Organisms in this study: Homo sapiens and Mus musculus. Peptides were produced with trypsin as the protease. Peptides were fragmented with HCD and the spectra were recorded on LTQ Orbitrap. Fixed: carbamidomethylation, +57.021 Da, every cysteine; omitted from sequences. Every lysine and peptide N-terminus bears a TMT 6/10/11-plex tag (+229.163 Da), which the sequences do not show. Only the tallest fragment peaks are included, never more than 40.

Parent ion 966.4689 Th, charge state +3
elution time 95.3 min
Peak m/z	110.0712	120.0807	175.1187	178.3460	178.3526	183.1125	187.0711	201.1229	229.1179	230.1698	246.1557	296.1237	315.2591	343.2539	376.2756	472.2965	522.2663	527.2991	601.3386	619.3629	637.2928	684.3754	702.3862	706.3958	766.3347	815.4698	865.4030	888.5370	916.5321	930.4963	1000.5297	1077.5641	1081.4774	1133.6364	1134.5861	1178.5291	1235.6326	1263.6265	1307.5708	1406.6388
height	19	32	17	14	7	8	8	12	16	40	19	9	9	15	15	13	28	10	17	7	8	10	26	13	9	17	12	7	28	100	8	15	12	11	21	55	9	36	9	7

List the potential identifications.
LEETLDFGEVEVEPSEVEDFEAR [fairly high, 90%]

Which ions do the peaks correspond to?
120.0807 → immonium F
175.1187 → y1
187.0711 → int. GE
201.1229 → int. LD-CO
229.1179 → int. LD
230.1698 → tag ion
246.1557 → y2
315.2591 → a1
343.2539 → b1
472.2965 → b2
522.2663 → y4
601.3386 → b3
637.2928 → y5
684.3754 → b4-H2O
702.3862 → b4
766.3347 → y6
815.4698 → b5
865.4030 → y7
930.4963 → b6
1077.5641 → b7
1081.4774 → y9
1134.5861 → b8
1178.5291 → y10
1235.6326 → a9
1263.6265 → b9
1307.5708 → y11
1406.6388 → y12

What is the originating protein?
E3 ubiquitin-protein ligase AMFR (AMFR, Q9UKV5, Homo sapiens), residues 545 to 567.

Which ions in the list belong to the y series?
y1, y2, y4, y5, y6, y7, y9, y10, y11 and y12.